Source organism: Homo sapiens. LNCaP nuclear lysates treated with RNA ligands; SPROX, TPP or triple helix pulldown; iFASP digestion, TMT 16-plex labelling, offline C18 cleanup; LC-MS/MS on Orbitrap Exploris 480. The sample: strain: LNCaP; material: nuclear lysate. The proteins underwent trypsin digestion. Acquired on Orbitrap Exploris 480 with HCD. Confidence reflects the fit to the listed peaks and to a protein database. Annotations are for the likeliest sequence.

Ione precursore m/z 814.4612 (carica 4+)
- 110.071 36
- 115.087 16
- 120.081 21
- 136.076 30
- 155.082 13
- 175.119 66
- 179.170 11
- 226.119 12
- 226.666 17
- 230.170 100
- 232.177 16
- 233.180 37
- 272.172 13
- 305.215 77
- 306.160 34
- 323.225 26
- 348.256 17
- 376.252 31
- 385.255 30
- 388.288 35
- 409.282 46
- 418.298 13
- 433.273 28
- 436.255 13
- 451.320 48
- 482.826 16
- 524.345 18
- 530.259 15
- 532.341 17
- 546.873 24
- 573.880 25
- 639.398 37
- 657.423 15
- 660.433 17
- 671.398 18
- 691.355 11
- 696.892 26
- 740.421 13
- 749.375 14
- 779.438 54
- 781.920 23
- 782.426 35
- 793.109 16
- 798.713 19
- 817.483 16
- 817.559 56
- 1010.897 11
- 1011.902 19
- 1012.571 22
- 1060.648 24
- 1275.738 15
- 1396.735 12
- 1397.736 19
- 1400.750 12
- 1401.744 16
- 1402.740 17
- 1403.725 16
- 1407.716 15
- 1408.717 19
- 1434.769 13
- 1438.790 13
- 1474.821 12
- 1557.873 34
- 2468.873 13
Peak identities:
y1: 175.119
tag ion: 305.215
a1: 348.256
b1: 376.252
y3: 385.255
y4 2+: 409.282
b2: 433.273
b4 2+: 482.826
b3: 532.341
b7 2+: 671.398
y12 2+: 779.438
y4: 817.559
y7: 1060.648
y9: 1275.738
y12: 1557.873
Peptide call: (+304.21)-AGVK(+304.21)MVM(+15.99)IQDGPQNTGADK(+304.21)PLR
Estimated confidence: low
Next best: (+304.21)-AGVK(+304.21)M(+15.99)VMIQDGPQNTGADK(+304.21)PLR, low
Too few site-determining ions to place the modification firmly.